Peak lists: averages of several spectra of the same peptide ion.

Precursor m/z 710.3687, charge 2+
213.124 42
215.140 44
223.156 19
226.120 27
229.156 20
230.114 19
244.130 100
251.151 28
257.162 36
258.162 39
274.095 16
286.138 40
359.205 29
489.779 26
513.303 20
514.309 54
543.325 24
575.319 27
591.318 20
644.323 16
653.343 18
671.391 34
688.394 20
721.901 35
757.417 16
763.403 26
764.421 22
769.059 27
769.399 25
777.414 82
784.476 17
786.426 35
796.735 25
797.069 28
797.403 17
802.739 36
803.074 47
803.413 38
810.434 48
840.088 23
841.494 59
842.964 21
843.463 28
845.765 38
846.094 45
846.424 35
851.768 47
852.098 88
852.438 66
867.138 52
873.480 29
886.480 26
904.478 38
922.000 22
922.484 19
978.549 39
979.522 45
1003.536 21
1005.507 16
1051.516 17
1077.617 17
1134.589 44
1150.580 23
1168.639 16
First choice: WVMVAELVETSR
Confidence: highly likely
Modifications: none | Elemental formula: C63H102N16O19S | Explained intensity: 9% | Bond coverage: 4 of 11
Ion assignments:
- y10, 1134.589
- a2, 258.162
- y8, 904.478
- y8-H2O, 886.480
- y9, 1003.536
- y5, 591.318

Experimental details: Taxon: Escherichia coli. Method used for fragmentation: HCD.